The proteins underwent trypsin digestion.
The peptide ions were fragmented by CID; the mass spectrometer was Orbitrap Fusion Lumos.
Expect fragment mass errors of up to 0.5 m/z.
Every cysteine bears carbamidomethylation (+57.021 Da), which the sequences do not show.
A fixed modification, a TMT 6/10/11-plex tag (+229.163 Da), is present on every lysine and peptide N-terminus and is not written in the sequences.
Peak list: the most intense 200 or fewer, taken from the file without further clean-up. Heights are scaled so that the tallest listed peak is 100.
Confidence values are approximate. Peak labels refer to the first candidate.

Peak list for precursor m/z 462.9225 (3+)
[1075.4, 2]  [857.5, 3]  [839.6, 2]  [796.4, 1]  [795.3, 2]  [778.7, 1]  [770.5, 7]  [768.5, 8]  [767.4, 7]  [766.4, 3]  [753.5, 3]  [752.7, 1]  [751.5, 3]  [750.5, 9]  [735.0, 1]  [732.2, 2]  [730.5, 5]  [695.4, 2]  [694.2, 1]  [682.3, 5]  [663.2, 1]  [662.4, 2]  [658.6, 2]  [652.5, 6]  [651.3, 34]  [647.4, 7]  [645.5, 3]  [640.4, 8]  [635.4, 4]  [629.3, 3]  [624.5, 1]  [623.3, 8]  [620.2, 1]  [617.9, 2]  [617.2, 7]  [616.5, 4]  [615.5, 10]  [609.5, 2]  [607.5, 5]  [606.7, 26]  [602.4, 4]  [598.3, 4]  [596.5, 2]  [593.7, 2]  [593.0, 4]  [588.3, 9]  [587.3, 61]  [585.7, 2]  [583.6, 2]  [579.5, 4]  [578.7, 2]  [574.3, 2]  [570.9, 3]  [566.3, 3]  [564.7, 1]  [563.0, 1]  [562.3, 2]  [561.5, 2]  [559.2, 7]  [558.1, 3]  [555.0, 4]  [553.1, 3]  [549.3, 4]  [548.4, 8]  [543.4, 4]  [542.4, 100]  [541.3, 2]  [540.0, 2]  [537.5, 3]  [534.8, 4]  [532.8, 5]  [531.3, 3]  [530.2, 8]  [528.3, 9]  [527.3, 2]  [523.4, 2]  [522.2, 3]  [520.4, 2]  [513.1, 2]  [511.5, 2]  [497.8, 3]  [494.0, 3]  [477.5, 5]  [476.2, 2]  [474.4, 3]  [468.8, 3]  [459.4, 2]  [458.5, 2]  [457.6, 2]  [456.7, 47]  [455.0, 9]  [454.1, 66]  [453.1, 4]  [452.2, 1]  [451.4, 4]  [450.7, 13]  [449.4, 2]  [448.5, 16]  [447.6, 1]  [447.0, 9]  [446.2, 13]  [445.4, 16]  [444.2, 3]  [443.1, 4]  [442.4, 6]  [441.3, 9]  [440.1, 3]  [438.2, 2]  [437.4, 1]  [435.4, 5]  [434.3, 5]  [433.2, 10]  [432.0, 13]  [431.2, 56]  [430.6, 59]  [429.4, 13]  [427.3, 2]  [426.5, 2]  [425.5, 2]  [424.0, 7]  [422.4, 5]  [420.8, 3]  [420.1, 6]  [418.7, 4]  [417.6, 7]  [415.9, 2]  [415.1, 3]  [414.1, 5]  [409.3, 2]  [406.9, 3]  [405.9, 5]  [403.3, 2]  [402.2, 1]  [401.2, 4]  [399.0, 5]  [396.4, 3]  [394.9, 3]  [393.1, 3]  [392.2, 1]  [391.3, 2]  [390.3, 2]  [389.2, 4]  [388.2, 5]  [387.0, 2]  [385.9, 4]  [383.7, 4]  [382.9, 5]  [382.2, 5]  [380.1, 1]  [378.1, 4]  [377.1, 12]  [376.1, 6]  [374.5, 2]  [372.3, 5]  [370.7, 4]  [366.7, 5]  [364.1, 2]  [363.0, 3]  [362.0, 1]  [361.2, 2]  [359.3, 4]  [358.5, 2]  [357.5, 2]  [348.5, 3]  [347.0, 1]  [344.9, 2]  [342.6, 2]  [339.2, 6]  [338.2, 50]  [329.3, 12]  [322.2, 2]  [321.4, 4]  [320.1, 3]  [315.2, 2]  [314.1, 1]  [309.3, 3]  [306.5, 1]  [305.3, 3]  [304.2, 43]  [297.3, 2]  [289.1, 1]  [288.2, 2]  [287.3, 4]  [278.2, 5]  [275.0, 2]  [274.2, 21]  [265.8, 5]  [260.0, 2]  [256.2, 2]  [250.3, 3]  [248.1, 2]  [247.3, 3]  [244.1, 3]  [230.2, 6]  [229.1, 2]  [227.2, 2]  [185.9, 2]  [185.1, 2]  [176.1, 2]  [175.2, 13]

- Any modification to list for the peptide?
  No modifications to list.

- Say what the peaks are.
  y1 at 175.2 | y2 at 304.2 | b4++ at 329.3 | b5-H2O++ or b5-NH3++ at 377.1 | b6++ or a2 at 429.4 | y7++ at 430.6 | b3 at 528.3 | y4 at 530.2 | y4 13C at 531.3 | b8++ at 542.4 | b9++ at 606.7 | y5 at 617.2 | b5 at 770.5 | b6 at 857.5

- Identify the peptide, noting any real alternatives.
  RAAELSPEER
Assignment confidence: confident

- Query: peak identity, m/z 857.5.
  The ion at m/z 857.5 is b6, corresponding to the first 6 residues (RAAELS), charge 1+.